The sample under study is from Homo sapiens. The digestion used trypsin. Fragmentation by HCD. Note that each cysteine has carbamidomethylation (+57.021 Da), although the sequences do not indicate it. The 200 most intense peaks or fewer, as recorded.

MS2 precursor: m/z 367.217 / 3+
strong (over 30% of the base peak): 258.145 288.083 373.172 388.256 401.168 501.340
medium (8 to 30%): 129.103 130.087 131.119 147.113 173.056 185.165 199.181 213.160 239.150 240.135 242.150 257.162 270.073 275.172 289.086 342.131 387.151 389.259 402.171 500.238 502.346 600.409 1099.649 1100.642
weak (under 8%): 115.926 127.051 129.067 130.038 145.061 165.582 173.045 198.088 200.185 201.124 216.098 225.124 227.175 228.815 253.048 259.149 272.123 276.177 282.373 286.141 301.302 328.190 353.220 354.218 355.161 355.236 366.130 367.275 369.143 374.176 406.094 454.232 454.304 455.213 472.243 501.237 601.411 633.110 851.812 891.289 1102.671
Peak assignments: 147.113 = y1 | 275.172 = y2 | 388.256 = y3 | 501.340 = y4 | 600.409 = y5 | 173.056 = b2 | 288.083 = b3 | 401.168 = b4 | 500.238 = b5 | 129.103 = y1-H2O | 130.087 = y1-NH3 | 257.162 = y2-H2O | 258.145 = y2-NH3 | 270.073 = b3-H2O | 145.061 = a2 | 373.172 = a4 | 472.243 = a5 | 185.165 = internal IV-CO | 199.181 = internal LL-CO | 213.160 = internal IV | 227.175 = internal LL | 242.150 = internal LQ | 286.141 = internal GDI | 328.190 = internal DIV | 355.236 = internal LLQ | 454.304 = internal VLLQ | 200.185 = internal LL-CO iso1 | 259.149 = y2-NH3 iso1 | 276.177 = y2 iso1 | 289.086 = b3 iso1 | 374.176 = a4 iso1 | 389.259 = y3 iso1 | 402.171 = b4 iso1 | 501.237 = b5 iso1 | 502.346 = y4 iso1 | 601.411 = y5 iso1
Peptide call: DGDIVVLLQK - 0.99
Chemical formula: C49H86N12O16
Theoretical neutral mass: 1098.6285 Da
Share of listed intensity explained: 79%
Bonds covered: 8 of 9
Taxon: Homo sapiens
Observed mass: 1098.629 Da
Residues the ladder does not order: D1-G2